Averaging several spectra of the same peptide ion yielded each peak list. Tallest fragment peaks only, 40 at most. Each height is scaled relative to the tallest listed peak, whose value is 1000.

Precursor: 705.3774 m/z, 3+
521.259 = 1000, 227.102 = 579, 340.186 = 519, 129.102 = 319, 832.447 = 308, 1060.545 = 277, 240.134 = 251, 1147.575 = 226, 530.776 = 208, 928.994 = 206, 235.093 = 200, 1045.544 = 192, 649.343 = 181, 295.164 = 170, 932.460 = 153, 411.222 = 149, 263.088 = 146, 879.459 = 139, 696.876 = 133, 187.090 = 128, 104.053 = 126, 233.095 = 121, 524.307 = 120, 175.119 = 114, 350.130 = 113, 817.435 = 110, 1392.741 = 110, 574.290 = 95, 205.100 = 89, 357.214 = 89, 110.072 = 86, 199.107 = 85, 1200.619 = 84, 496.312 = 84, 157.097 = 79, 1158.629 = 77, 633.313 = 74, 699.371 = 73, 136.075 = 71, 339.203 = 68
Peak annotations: 104.053: imm M, 110.072: imm H, 175.119: y1, 240.134: b2-H2O, 339.203: b3-H2O, 340.186: b3-NH3, 357.214: b3, 633.313: y5, 649.343: b11^2, 696.876: y12^2, 699.371: p-H2O^3, 817.435: y7, 879.459: y15^2, 928.994: y16^2, 932.460: y8, 1045.544: y9, 1158.629: y10, 1392.741: y12
Sequence: EKVVEHPHILDIAQQAMR (confidence 99%)
Molecular formula: C92H152N28O27S; Share of listed intensity explained: 37%; Bond coverage: 9 of 17; Taxon: Escherichia coli; Residues whose order the peaks leave open: E1-K2, V4-H6, P7-H8, I12-A13, Q14-M17

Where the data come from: The analysed material came from Escherichia coli. Fragmentation mode: HCD.